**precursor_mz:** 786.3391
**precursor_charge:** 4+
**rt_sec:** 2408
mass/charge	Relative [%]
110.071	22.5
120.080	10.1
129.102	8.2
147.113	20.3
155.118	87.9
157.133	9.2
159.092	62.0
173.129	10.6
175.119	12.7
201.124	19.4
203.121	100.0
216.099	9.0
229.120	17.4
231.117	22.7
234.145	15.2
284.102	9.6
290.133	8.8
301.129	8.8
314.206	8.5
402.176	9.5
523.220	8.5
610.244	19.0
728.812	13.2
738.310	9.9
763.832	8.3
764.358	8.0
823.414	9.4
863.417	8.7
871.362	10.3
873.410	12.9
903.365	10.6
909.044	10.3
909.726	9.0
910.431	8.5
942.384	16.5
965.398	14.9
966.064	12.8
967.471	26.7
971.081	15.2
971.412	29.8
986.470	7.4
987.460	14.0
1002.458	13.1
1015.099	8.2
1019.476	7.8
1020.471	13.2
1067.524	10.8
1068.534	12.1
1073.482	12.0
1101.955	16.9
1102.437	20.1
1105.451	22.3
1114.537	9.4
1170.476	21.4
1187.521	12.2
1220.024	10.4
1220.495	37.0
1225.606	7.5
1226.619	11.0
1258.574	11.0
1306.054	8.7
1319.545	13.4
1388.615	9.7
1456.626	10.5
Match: VMWNTAVHSEFMHDHVDYGFQSC[Carbamidomethyl]ESK isolated at M+1
Probability: 85%
Alternative assignments: -
Formula: C137H193N37O43S3 | Share of listed intensity explained: 53% | Source protein: Glutathione reductase (GSR, E1BKZ1) | Position in protein: 109-134 | Measured neutral mass: 3141.327 Da (M+1 peak) | Order not fixed by the main ion series: V1-M2, T5-A6, S9-D14, G19-F20, C23-E24
Assignments:
- y1, 147.113
- y2, 234.145
- y4, 523.220
- y5, 610.244
- y6, 738.310
- y8, 942.384
- y9, 1105.451
- y10, 1220.495
- y11, 1319.545
- y12, 1456.626
- y12++, 728.812
- y18++, 1101.955
- y19++, 1170.476
- y20++, 1220.024
- y22++, 1306.054
- y23+++, 909.044
- y24+++, 971.081
- b2, 231.117
- y1-H2O, 129.102
- b15-NH3++, 903.365
- a2, 203.121
- int(NT), 216.099
- int(WN), 301.129
- int(WNT), 402.176
- imm. H, 110.071
- imm. F, 120.080
- imm. W, 159.092
- y24+++ iso1, 971.412

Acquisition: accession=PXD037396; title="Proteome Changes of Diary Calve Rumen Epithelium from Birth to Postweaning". The sample originates from Bos taurus. Sample details: strain: Holstein; material: rumen epithelium. Digestion was done with trypsin. Precursors were fragmented using HCD; instrument: Q Exactive HF.